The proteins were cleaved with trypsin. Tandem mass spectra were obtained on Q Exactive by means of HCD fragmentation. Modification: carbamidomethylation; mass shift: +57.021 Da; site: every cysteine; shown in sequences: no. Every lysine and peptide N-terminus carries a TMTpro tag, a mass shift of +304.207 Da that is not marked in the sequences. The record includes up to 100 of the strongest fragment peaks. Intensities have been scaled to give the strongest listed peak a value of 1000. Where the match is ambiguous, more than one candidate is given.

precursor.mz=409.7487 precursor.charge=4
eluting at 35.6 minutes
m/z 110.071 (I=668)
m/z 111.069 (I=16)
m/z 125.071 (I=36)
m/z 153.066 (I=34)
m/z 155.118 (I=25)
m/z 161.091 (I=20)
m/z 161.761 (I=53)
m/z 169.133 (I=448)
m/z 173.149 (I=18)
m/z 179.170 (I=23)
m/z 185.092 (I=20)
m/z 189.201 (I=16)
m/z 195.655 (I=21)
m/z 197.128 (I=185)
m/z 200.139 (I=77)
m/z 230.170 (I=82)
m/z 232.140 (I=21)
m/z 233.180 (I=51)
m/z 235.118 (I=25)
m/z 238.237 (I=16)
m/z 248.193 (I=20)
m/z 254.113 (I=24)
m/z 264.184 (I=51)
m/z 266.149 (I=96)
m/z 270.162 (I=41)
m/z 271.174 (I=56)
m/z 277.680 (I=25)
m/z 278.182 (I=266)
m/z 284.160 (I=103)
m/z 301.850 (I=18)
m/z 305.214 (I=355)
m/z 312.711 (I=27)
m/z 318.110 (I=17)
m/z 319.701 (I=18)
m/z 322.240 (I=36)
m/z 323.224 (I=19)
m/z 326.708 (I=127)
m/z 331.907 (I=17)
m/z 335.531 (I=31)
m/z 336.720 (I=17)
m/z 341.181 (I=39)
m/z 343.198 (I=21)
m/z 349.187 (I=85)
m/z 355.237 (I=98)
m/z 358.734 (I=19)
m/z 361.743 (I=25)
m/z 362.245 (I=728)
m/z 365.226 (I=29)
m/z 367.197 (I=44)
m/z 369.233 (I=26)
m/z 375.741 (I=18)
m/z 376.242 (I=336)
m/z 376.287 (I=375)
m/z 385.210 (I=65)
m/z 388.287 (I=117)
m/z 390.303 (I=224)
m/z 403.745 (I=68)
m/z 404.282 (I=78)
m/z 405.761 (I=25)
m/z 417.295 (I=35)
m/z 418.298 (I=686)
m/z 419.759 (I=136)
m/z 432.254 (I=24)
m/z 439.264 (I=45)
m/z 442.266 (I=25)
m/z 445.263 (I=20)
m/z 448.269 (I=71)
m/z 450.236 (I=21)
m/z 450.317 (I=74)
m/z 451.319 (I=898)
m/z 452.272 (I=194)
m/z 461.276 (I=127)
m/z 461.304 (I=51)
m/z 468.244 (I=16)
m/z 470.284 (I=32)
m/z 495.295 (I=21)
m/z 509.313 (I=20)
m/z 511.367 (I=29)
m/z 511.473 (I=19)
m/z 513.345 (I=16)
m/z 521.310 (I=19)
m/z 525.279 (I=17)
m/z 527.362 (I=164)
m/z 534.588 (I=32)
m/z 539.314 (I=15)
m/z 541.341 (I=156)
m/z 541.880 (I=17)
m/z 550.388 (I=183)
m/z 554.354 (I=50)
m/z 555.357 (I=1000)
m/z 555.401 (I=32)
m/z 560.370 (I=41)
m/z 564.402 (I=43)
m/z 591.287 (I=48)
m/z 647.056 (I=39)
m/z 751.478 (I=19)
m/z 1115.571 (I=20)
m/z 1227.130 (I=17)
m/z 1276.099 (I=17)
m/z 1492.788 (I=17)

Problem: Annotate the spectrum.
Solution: 110.071 = immonium H | 169.133 = int PV-CO | 197.128 = int PV | 235.118 = int HP | 266.149 = int PVS-H2O | 278.182 = b2 2+ | 284.160 = int PVS | 305.214 = tag ion | 326.708 = b3 2+ | 376.242 = b4 2+ | 385.210 = int PVST | 390.303 = a1 | 418.298 = b1 | 419.759 = b5 2+ | 451.319 = y1 | 461.276 = b6-H2O 2+ | 470.284 = b6 2+ | 527.362 = a2 | 550.388 = y2 | 555.357 = b2 | 751.478 = b4

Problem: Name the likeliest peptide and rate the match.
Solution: {"IHPVSTM[Oxidation]VK": "99%"}